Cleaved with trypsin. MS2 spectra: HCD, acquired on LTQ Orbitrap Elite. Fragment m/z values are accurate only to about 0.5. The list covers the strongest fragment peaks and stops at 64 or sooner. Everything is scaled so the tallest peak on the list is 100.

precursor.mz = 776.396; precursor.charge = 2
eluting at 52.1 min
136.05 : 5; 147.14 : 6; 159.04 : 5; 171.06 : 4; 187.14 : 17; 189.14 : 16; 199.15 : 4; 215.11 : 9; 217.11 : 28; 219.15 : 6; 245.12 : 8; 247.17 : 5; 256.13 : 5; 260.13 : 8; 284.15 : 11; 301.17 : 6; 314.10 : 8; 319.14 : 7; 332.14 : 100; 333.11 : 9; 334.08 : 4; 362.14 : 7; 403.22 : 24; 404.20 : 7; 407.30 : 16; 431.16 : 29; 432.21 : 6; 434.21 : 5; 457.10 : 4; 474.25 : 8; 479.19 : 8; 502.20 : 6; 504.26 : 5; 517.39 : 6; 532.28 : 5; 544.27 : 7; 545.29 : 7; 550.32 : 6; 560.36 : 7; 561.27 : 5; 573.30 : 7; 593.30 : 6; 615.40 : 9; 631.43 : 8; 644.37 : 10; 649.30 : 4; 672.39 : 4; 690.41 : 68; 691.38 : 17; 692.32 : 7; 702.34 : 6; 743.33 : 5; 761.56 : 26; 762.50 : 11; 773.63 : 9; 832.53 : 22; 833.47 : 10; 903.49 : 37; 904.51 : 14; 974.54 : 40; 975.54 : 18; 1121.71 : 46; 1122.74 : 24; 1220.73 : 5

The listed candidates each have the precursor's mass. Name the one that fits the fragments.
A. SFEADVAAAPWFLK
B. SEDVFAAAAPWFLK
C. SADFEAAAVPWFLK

B, which is SEDVFAAAAPWFLK.

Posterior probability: 0.99
Ions assigned: 147.14 y1; 260.13 y2; 407.30 y3; 593.30 y4; 690.41 y5; 761.56 y6; 832.53 y7; 903.49 y8; 974.54 y9; 1121.71 y10; 1220.73 y11; 217.11 b2; 332.14 b3; 431.16 b4; 649.30 b6; 672.39 y5-H2O; 199.15 b2-H2O; 314.10 b3-H2O; 560.36 b5-H2O; 631.43 b6-H2O; 702.34 b7-H2O; 189.14 a2; 403.22 a4; 550.32 a5; 159.04 imm W; 432.21 b4 iso1; 691.38 y5 iso1; 762.50 y6 iso1; 833.47 y7 iso1; 904.51 y8 iso1; 975.54 y9 iso1; 1122.74 y10 iso1